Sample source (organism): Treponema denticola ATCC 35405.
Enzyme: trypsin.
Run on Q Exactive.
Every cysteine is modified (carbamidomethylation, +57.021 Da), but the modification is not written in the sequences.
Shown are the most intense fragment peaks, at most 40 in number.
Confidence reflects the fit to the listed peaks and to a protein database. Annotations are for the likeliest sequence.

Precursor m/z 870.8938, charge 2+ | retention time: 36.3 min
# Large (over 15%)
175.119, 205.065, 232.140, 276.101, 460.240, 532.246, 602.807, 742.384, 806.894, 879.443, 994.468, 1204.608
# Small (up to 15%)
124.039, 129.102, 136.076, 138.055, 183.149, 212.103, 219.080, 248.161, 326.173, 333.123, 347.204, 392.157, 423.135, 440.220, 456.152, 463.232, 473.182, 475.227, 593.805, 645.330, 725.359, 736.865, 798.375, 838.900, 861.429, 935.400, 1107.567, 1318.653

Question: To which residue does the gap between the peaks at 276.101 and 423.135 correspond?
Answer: The residue mass of methionine (M) with oxidation is 147.035, which matches the gap of 147.034.

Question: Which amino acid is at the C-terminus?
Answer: Arginine, i.e. R.

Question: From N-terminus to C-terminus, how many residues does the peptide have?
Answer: 17 residues in total.

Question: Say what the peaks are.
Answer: 175.119 -> y(1), 205.065 -> b(2), 212.103 -> b(3)-CH4SO, 219.080 -> internal M(+15.99)A, 232.140 -> y(2), 276.101 -> b(3), 326.173 -> internal PID, 333.123 -> internal AM(+15.99)N, 423.135 -> b(4), 440.220 -> y(9)++, 463.232 -> internal PIDH, 473.182 -> b(5)-CH4SO, 475.227 -> y(5), 532.246 -> y(6), 593.805 -> y(12)-H2O++, 602.807 -> y(12)++, 645.330 -> y(7), 725.359 -> y(8)-NH3, 742.384 -> y(8), 861.429 -> y(9)-H2O, 879.443 -> y(9), 935.400 -> b(9)-CH4SO, 994.468 -> y(10), 1107.567 -> y(11), 1204.608 -> y(12), 1318.653 -> y(13)

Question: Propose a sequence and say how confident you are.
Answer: GM(+15.99)AM(+15.99)NPIDHPLGGGEGR
Confidence: high

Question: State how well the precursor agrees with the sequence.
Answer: The mass error is +0.6 ppm, as the calculated m/z is 870.8932.